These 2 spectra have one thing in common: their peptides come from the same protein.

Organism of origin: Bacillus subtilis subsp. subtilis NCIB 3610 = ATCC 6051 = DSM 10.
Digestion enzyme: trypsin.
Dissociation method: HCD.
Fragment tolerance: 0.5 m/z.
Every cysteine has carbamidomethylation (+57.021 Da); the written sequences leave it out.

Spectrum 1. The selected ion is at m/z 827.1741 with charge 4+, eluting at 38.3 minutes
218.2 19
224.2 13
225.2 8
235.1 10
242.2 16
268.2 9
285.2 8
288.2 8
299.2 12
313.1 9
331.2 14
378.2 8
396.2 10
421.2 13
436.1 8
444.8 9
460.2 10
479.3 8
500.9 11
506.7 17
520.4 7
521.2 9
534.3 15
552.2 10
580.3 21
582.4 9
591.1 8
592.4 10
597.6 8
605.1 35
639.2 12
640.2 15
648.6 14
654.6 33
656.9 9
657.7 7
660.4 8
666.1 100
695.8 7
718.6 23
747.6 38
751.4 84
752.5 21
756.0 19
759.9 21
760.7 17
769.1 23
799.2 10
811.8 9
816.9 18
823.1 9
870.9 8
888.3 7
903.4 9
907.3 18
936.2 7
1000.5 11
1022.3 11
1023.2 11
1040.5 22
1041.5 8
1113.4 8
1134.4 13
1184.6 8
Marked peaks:
m/z 218.2: y2 +AK
m/z 331.2: y3 +L
m/z 460.2: y4 +E
m/z 299.2: y5²⁺ +H
m/z 751.4: y7 +PG
m/z 444.8: y8²⁺ +H
m/z 666.1: y13²⁺
m/z 747.6: y14²⁺ +Y
m/z 936.2: y17²⁺ +TLY
m/z 1000.5: y18²⁺ +Q
m/z 242.2: b2 +KI
m/z 660.4: b6
m/z 654.6: b12²⁺
m/z 718.6: b13²⁺ +Q
m/z 907.3: b16²⁺ +TLY
m/z 580.3: y5-NH3
m/z 224.2: b2-H2O
m/z 285.2: a3
m/z 605.1: b11²⁺ or b16³⁺
m/z 769.1: b14²⁺ or b21³⁺
m/z 1040.5: b9 or y19-H2O²⁺
m/z 752.5: y7 13C
Shortlist:
1. KIASFLENHPAVQTLYYPGSSNHPGHELAK (prob. 99%)

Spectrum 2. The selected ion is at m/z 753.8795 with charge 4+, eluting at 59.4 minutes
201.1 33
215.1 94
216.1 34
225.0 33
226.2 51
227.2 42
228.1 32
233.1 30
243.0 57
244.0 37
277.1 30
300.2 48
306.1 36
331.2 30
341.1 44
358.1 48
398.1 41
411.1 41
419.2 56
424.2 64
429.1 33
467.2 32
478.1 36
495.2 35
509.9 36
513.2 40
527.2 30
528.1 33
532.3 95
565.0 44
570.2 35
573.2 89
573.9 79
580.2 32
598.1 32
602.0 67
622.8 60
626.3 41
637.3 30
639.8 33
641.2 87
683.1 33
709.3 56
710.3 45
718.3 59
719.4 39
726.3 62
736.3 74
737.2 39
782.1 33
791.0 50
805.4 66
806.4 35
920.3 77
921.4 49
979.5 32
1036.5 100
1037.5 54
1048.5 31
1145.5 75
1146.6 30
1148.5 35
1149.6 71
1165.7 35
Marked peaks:
m/z 306.1: y2 +MR
m/z 419.2: y3 +L
m/z 532.3: y4 +L
m/z 718.3: y5 +W
m/z 805.4: y6 +S
m/z 920.3: y7 +D
m/z 1048.5: y8 +Q
m/z 1145.5: y9 +P
m/z 736.3: y13²⁺
m/z 243.0: b2 +EL
m/z 429.1: b4 +GE
m/z 478.1: b8²⁺
m/z 1148.5: b22²⁺
m/z 215.1: a2
m/z 806.4: y6 13C
m/z 921.4: y7 13C
m/z 1146.6: y9 13C
Shortlist:
1. ELGEELHFVQNSTGGVLGPQDSWLLMR (prob. 99%)

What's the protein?
Cystathionine gamma-lyase (mccB, O05394).

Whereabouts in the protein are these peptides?
ELGEELHFVQNSTGGVLGPQDSWLLMR (214-240), KIASFLENHPAVQTLYYPGSSNHPGHELAK (258-287).

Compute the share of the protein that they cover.
57 of 379 residues, which is 15%.